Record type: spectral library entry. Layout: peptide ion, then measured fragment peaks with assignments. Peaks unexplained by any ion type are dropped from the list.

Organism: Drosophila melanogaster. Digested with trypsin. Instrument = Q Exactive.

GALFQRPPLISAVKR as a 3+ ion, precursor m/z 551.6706
120.081 : 17 imm. F
129.066 : 9 b(2)
175.119 : 20 y(1)
233.165 : 9 LF-CO internal
242.149 : 16 b(3)
261.159 : 3 LF internal
276.134 : 3 FQ internal
280.680 : 6 y(5)^2+
285.167 : 4 QR internal
303.213 : 3 y(2)
337.222 : 3 y(6)^2+
385.719 : 4 b(7)^2+
402.281 : 5 y(3)
432.236 : 6 FQR internal
471.290 : 3 y(12)^3+
473.319 : 5 y(4)
490.815 : 6 y(9)^2+
508.982 : 3 y(13)^3+
545.320 : 3 LFQR internal
560.351 : 38 y(5)
568.865 : 15 y(10)^2+
623.891 : 3 y(11)-H2O^2+
624.385 : 7 y(11)-NH3^2+
632.895 : 52 y(11)^2+
673.440 : 16 y(6)
697.424 : 3 y(12)-H2O^2+
697.916 : 7 y(12)-NH3^2+
706.429 : 100 y(12)^2+
762.971 : 28 y(13)^2+
883.567 : 3 y(8)
980.615 : 17 y(9)
Conf.: secure, 99%

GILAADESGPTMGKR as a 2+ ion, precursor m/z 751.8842
115.086 : 12 AA-CO internal
143.082 : 13 AA internal
143.118 : 45 a(2)
171.113 : 48 b(2)
175.119 : 50 y(1)
185.128 : 23 LA internal
256.166 : 12 LAA internal
284.197 : 82 b(3)
355.232 : 32 b(4)
360.236 : 16 y(3)
481.737 : 11 y(9)^2+
574.769 : 17 y(11)^2+
610.292 : 47 y(12)^2+
666.828 : 41 y(13)^2+
689.374 : 23 y(6)
746.395 : 47 y(7)
833.431 : 68 y(8)
962.468 : 48 y(9)
1077.500 : 81 y(10)
1148.536 : 100 y(11)
1219.574 : 76 y(12)
1332.648 : 21 y(13)
Conf.: secure, 99%

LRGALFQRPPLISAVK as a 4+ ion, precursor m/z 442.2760
129.102 : 37 y(1)-H2O
130.086 : 23 y(1)-NH3
147.112 : 50 y(1)
159.076 : 13 SA internal
228.170 : 7 y(2)-H2O
246.180 : 29 y(2)
253.164 : 7 b(2)-NH3
285.167 : 9 QR internal
314.858 : 55 b(8)^3+
317.217 : 11 y(3)
327.212 : 6 b(3)
370.256 : 18 a(4)
398.250 : 46 b(4)
404.248 : 74 y(4)
432.235 : 18 FQR internal
471.785 : 100 b(8)^2+
483.339 : 25 a(5)
490.813 : 8 y(9)^2+
511.334 : 60 b(5)
517.333 : 39 y(5)
520.311 : 22 b(9)^2+
546.330 : 12 y(10)-NH3^2+
554.845 : 30 y(10)^2+
568.839 : 6 b(10)^2+
625.379 : 88 b(11)^2+
628.379 : 23 y(11)^2+
681.921 : 8 b(12)^2+
Conf.: secure, 99%

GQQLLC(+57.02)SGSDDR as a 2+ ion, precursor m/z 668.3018
101.071 : 36 imm. Q
169.061 : 20 b(2)-NH3
175.119 : 33 y(1)
186.087 : 44 b(2)
290.146 : 39 y(2)
297.117 : 21 b(3)-NH3
314.146 : 56 b(3)
410.202 : 11 b(4)-NH3
427.232 : 26 b(4)
566.759 : 24 y(10)-H2O^2+
636.257 : 41 y(6)
796.286 : 81 y(7)
909.370 : 100 y(8)
1022.447 : 31 y(9)
1133.485 : 13 y(10)-NH3
1150.500 : 21 y(10)
Conf.: secure, 99%